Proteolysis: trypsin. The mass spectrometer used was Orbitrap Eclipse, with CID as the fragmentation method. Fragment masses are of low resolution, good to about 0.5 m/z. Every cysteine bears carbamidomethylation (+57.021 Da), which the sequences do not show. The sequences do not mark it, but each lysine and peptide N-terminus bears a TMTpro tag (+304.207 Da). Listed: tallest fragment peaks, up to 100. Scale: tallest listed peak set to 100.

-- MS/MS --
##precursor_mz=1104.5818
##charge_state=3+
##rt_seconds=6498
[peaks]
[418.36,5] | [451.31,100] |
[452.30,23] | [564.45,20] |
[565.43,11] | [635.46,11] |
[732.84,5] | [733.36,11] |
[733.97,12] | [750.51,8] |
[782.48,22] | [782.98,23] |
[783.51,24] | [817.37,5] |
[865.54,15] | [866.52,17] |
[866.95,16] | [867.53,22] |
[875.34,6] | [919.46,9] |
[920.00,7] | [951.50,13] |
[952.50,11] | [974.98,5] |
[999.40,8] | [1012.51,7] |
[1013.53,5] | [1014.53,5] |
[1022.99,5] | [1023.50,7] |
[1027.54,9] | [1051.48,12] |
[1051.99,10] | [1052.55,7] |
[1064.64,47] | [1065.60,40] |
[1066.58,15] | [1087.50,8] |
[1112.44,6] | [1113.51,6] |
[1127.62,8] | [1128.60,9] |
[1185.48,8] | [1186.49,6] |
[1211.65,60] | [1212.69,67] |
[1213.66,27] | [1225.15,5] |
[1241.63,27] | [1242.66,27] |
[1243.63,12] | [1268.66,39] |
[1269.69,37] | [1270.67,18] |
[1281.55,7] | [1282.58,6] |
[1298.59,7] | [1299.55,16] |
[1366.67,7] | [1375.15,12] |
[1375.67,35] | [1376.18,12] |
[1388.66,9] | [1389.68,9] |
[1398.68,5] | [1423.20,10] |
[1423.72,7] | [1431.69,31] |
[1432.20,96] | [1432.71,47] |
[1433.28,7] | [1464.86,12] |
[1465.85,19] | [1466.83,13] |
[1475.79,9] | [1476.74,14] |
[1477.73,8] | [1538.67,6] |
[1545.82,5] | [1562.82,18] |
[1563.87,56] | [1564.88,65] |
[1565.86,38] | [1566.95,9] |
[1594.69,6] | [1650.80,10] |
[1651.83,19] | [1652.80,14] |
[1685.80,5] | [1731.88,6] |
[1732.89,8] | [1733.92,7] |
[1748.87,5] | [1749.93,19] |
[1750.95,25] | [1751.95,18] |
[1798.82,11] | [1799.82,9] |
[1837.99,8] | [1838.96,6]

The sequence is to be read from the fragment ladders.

The neutral mass is 3310.724 Da for the 3+ precursor at m/z 1104.5818.

y ions read from the C-terminal end; the starting point is water plus a proton (19.018):
y1 451.31: +432.29 = K(+304.21)
y2 564.45: +113.14 = L/I
y3 635.46: +71.01 = A
y4 750.51: +115.05 = D
y5 865.54: +115.03 = D
y6 1012.51: +146.97 = F
y7 1127.62: +115.11 = D
y8 1241.63: +114.01 = N
y9 1388.66: +147.03 = F
y10 1475.79: +87.13 = S
y11 1562.82: +87.03 = S
y ion 1748.87: +186.05 = a gap that may be W, or A + D, or E + G, or S + V (this step gives no order)
From the final y ion to the full peptide (MH+): 1562.86 = an open gap

The b ions, taken from the N-terminus, build up from a proton (1.007):
b1 418.36: +417.35 = L/I with the terminal +304.21
b ion 951.50: +533.14 = a gap that may be K(+304.21) + T (this step gives no order)
b ion 1064.64: +113.14 = L/I
b ion 1211.65: +147.01 = F
b ion 1268.66: +57.01 = G
b ion 1464.86: +196.20 = a gap that may be P + V (this step gives no order)
b ion 1563.87: +99.01 = V
b ion 1650.80: +86.93 = S
b ion 1749.93: +99.13 = V

These singly charged ions give only part of the sequence: L(533.14 Da)LFG(196.20 Da)VSVSSFNDFDDALK. L is written for L/I.

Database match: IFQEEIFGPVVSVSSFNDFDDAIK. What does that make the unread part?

Gap 533.14 -> FQEE (533.212)
Gap 196.20 -> PV (196.121)
Peptide mass: 3310.726 Da (calculated).

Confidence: secure, 99%
Peak identities: 451.31 is y1; 564.45 is y2; 635.46 is y3; 750.51 is y4; 865.54 is y5; 1012.51 is y6; 1127.62 is y7; 1241.63 is y8; 1388.66 is y9; 1475.79 is y10; 1562.82 is y11; 1748.87 is y13; 1022.99 is y16++; 1051.48 is y17++; 418.36 is b1; 951.50 is b5; 1064.64 is b6; 1211.65 is b7; 1268.66 is b8; 1464.86 is b10; 1563.87 is b11; 1650.80 is b12; 1749.93 is b13; 919.46 is b14++; 1281.55 is b20++; 1375.15 is b22++; 1431.69 is b23++; 733.36 is y4-NH3 or b10++; 452.30 is y1 iso1; 1065.60 is b6 iso1; 1269.69 is b8 iso1; 1564.88 is b11 iso1; 1750.95 is b13 iso1